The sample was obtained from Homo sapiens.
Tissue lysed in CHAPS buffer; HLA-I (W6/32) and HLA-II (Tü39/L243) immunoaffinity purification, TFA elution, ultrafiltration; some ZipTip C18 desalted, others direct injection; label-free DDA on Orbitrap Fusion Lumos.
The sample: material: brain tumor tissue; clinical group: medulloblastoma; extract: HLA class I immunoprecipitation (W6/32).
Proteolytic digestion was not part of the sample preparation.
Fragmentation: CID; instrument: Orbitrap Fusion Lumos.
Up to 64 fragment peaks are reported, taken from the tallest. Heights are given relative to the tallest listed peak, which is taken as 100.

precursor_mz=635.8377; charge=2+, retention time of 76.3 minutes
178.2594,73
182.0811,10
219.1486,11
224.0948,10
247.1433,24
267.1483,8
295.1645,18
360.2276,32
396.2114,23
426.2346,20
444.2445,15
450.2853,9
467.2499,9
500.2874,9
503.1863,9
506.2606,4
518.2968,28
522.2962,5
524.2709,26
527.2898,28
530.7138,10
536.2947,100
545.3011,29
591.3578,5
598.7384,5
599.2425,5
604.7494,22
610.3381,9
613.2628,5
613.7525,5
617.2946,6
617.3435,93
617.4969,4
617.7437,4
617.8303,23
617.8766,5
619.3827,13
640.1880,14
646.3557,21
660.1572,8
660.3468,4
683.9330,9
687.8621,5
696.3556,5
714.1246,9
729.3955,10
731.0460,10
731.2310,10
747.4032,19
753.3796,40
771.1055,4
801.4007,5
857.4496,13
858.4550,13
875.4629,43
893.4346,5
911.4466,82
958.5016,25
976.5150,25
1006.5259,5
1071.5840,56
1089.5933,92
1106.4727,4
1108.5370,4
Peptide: VFIGTGATGATLY - 99%
Mods: none; Theoretical neutral mass: 1269.6605 Da; Precursor mass error: +0.3 ppm; Intensity explained: 52%; Cleavages seen: 10 of 12; Source protein: Cytochrome c oxidase subunit NDUFA4 (NDUFA4, O00483); Precursor neutral mass: 1269.661 Da
Annotation:
* 182.08 = y1 +Y
* 295.16 = y2 +L
* 396.21 = y3 +T
* 467.25 = y4 +A
* 524.27 = y5 +G
* 696.36 = y7 +AT
* 753.38 = y8 +G
* 911.45 = y10 +GT
* 247.14 = b2 +VF
* 360.23 = b3 +I
* 518.30 = b5 +GT
* 646.36 = b7 +GA
* 747.40 = b8 +T
* 875.46 = b10 +GA
* 976.52 = b11 +T
* 1089.59 = b12 +L
* 506.26 = y5-H2O
* 893.43 = y10-H2O
* 1006.53 = y11-H2O
* 500.29 = b5-H2O
* 729.40 = b8-H2O
* 857.45 = b10-H2O
* 958.50 = b11-H2O
* 1071.58 = b12-H2O
* 219.15 = a2
* 858.46 = b10-H2O M+1